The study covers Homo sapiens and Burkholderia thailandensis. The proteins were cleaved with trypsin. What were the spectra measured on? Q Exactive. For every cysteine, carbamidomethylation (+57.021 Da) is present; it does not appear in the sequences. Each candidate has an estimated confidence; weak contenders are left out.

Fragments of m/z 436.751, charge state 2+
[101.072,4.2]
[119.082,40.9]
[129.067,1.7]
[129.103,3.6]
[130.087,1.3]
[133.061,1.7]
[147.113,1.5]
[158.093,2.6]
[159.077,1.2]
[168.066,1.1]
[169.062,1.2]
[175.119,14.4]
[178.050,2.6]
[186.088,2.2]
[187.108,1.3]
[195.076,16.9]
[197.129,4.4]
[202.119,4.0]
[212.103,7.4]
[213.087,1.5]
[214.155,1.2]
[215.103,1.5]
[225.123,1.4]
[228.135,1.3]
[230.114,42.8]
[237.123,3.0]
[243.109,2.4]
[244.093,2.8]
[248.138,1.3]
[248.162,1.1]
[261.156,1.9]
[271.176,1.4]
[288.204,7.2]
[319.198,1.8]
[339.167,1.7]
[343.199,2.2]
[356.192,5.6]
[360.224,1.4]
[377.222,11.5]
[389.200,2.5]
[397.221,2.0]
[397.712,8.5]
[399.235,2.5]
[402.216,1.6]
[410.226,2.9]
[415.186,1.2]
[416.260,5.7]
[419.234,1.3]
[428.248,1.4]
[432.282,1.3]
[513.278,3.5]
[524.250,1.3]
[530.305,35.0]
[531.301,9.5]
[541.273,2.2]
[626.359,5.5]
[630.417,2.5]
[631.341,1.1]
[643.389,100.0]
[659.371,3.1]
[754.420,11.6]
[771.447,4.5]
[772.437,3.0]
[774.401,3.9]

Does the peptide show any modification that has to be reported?
No modifications to list.

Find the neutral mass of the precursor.
In daltons, 871.487, from (m/z − 1.00728) × 2.

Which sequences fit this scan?
TQLNQIR, very strong

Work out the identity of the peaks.
  175.12 y1
  288.20 y2
  416.26 y3
  530.31 y4
  643.39 y5
  771.45 y6
  230.11 b2
  343.20 b3
  158.09 y1-NH3
  271.18 y2-NH3
  399.24 y3-NH3
  513.28 y4-NH3
  626.36 y5-NH3
  754.42 y6-NH3
  212.10 b2-H2O
  213.09 b2-NH3
  202.12 a2
  228.14 int LN
  243.11 int NQ
  356.19 int QLN
  101.07 imm Q

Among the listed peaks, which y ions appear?
y1, y2, y3, y4, y5 and y6.

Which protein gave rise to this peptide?
CNP1-like family protein (C7S16_2206, A0AAW9D0C6, Burkholderia thailandensis), residues 179 to 185.